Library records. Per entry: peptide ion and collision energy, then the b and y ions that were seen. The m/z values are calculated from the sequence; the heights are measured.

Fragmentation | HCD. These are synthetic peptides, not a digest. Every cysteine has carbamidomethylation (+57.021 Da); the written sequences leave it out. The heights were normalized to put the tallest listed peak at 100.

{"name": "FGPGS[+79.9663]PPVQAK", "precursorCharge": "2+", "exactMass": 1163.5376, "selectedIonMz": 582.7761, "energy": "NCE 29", "mz": [147.1128,205.0972,218.1499,346.2085,480.7311,509.2419,542.3297,639.3824,806.3808,863.4023,960.4550], "intensity": [17.00,8.00,13.00,7.00,87.01,24.00,17.00,100.00,7.00,10.00,8.00], "ion": ["y1","b2","y2","y3","y9++","y10++","y5","y6","y7","y8","y9"]}

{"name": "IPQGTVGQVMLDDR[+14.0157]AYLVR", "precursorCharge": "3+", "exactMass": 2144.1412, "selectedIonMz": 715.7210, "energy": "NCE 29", "mz": [175.1190,211.1441,339.2027,396.2480,453.7614,633.3372,682.8714,746.9007,775.4114,824.9456,875.4694,903.9802,968.0095,1016.5358], "intensity": [6.12,10.20,4.08,8.17,28.57,6.12,8.17,6.12,44.89,22.45,16.33,100.00,63.28,20.40], "ion": ["y1","b2","b3","y6++","y7++","y10++","y11++","y12++","y13++","y14++","y15++","y16++","y17++","y18++"]}

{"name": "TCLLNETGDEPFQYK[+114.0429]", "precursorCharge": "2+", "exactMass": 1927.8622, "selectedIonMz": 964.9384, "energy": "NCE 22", "mz": [261.1557,262.0856,375.1697,424.2191,488.2537,552.2776,602.2966,664.2937,699.3461,731.3392,796.3988,832.3869,834.3992,889.4084,914.4146,925.4414,1004.4354,1040.4684,1097.4899,1133.4779,1198.5375,1230.5306,1327.5801,1377.5991,1441.6230,1505.6577,1554.7070,1667.7911,1668.7211], "intensity": [74.02,38.99,64.01,100.00,31.01,18.99,14.00,1.00,6.00,26.00,91.99,15.00,9.00,3.00,2.00,15.00,12.00,8.00,34.01,30.00,38.99,2.00,17.00,7.00,34.01,14.00,15.00,8.00,15.00], "ion": ["y1","b2","b3","y2","b4","y3","b5","y10++","y4","b6","y5","b7","y13++","b8","y14++","y6","b9","y7","y8","b10","y9","b11","y10","b12","y11","b13","y12","y13","b14"]}

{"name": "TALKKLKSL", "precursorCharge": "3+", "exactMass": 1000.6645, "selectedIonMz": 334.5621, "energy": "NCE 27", "mz": [132.1019,173.0921,219.1339,294.7076,347.2289,358.7551,392.2762,415.2971,435.7922,450.8157,460.3130,588.4079,655.4501,716.5029], "intensity": [12.00,24.00,17.00,3.00,15.00,37.01,15.00,73.00,20.00,100.00,14.00,40.99,2.00,43.99], "ion": ["y1","b2","y2","y5++","y3","y6++","b7++","y7++","b8++","y8++","y4","y5","b6","y6"]}

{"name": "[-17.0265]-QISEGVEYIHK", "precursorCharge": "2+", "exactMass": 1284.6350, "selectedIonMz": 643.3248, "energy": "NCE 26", "mz": [147.1128,225.1234,284.1717,312.1554,397.2558,423.2294,441.1980,487.7507,498.2195,531.2667,560.3191,597.2878,689.3617,726.3304,788.4301,845.4516,889.3938,974.4942,1002.4778,1061.5262,1139.5367], "intensity": [23.00,9.00,52.00,32.01,20.00,13.00,13.00,16.00,41.99,64.01,34.01,22.00,79.00,14.00,20.00,100.00,9.00,15.00,4.00,9.00,15.00], "ion": ["y1","b2","y2","b3","y3","y7++","b4","y8++","b5","y9++","y4","b6","y5","b7","y6","y7","b8","y8","b9","y9","b10"]}

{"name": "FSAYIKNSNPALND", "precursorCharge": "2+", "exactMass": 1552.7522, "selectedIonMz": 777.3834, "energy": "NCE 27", "mz": [134.0448,235.1077,248.0877,306.1448,361.1718,432.2089,469.2082,513.2562,529.2617,561.7825,582.2922,597.3011,643.3046,653.8431,710.3872,710.8646,824.4301,844.3795,911.4622,972.4745,1025.5051,1085.5586,1122.5579,1193.5950,1248.6219,1306.6790,1319.6591,1406.6910], "intensity": [3.00,22.00,100.00,17.00,41.99,3.00,26.00,26.00,91.99,45.00,23.00,52.98,6.00,12.00,5.00,5.00,7.00,2.00,10.00,25.00,87.99,17.00,2.00,37.99,9.00,32.01,7.00,1.00], "ion": ["y1","b2","y2","b3","y3","y4","b4","b9++","y5","b10++","b5","b11++","y6","b12++","b6","b13++","b7","y8","b8","y9","b9","y10","b10","b11","y11","b12","y12","y13"]}

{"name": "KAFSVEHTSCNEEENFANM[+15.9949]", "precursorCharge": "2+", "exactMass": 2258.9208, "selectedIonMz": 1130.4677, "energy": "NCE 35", "mz": [166.0532,200.1394,280.0962,347.2078,351.1333,434.2398,494.2484,498.2017,533.3082,612.2446,631.2852,662.3508,695.8065,760.3278,799.4097,824.8490,881.8705,900.4574,955.4047,987.4894,990.9233,1147.5200,1261.5630,1390.6056,1519.6482], "intensity": [58.98,5.00,100.00,11.00,32.01,3.00,2.00,13.00,12.00,4.00,5.00,11.00,15.00,18.99,23.00,25.00,26.00,18.01,15.00,6.00,6.00,6.00,4.00,6.00,2.00], "ion": ["y1","b2","y2","b3","y3","b4","b9++","y4","b5","y5","b11++","b6","b12++","b13++","b7","b14++","b15++","b8","b16++","b9","b17++","b10","b11","b12","b13"]}

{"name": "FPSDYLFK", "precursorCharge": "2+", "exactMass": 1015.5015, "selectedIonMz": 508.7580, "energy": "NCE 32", "mz": [147.1128,245.1284,294.1812,407.2653,435.2238,447.1874,570.3286,610.2507,685.3555,723.3348,772.3876,869.4404], "intensity": [12.00,8.00,21.00,6.00,100.00,2.00,11.00,2.00,10.00,6.00,62.99,40.99], "ion": ["y1","b2","y2","y3","y7++","b4","y4","b5","y5","b6","y6","y7"]}

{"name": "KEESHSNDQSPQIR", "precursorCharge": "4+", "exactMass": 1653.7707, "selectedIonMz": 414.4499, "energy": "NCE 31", "mz": [175.1190,257.1608,288.2030,306.1428,349.6588,406.6803,416.2616,464.1938,513.3143,528.2231,571.7391,600.3464,611.2784,698.3104,927.3802], "intensity": [23.00,37.99,26.00,3.00,3.00,10.00,35.01,52.00,100.00,14.00,3.00,8.00,6.00,3.00,6.00], "ion": ["y1","y4++","y2","b5++","b6++","b7++","y3","b8++","y4","b9++","b10++","y5","b5","b6","b8"]}

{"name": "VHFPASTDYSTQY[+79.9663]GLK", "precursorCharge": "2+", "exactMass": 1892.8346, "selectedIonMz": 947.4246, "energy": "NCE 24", "mz": [147.1128,237.1346,384.2030,552.2929,560.2480,639.3250,755.8267,789.3542,817.8298,829.3609,855.3995,876.3863,897.8904,1018.4629,1039.4496,1154.4766,1255.5242,1342.5563,1413.5934,1510.6461,1657.7146], "intensity": [1.00,54.00,100.00,3.00,2.00,2.00,9.00,2.00,3.00,72.02,10.00,5.00,17.00,2.00,12.00,2.00,6.00,7.00,6.00,85.99,21.00], "ion": ["y1","b2","b3","b5","y4","b6","y13++","y6","b14++","y14++","b8","y7","y15++","b9","y8","y9","y10","y11","y12","y13","y14"]}